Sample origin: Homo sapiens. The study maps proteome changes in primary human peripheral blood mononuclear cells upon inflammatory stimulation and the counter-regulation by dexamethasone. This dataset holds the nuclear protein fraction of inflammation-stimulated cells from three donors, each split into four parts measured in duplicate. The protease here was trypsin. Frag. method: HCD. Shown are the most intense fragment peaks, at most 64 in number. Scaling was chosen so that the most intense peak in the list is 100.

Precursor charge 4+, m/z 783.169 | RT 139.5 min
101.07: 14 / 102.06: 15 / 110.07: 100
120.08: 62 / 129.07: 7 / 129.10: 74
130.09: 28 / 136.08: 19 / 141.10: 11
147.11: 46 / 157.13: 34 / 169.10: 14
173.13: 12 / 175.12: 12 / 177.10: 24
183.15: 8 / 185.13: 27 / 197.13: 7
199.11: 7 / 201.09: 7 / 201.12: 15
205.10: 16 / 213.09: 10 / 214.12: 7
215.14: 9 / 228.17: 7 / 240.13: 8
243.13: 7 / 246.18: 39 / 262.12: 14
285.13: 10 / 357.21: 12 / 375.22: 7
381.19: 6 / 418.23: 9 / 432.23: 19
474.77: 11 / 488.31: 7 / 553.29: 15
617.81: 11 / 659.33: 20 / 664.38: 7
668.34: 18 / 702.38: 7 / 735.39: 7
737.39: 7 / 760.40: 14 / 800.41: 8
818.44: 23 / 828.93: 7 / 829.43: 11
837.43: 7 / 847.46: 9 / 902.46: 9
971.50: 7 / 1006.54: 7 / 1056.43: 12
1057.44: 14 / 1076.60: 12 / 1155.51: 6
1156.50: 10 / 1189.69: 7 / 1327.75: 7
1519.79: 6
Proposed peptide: LAEQHRQIEETLAHFHLTKDMLLEVK, 0.99
Theoretical neutral mass: 3128.6441 Da
Cleavages seen: 14 of 25
Organism: Homo sapiens
Precursor neutral mass: 3128.647 Da
Residues the ladder does not order: L1-A2, E3-R6, I8-E9, L12-A13, H14-F15, T18-K19, D20-L23
Fragment matches:
immonium Q	101.07
immonium E	102.06
immonium H	110.07
immonium F	120.08
y1-H2O	129.10
y1-NH3	130.09
y1	147.11
a2	157.13
b2	185.13
int. TL-H2O	197.13
int. AE	201.09
int. TL	215.14
y2-H2O	228.17
int. IE	243.13
y2	246.18
int. HF	285.13
y3-H2O	357.21
y3	375.22
b7(2+)	432.23
b9(2+)	553.29
b10(2+)	617.81
b11-H2O(2+)	659.33
b11(2+)	668.34
b6	735.39
b13(2+)	760.40
y7	847.46
b15(2+)	902.46
y9	1076.60
y10	1189.69
b13	1519.79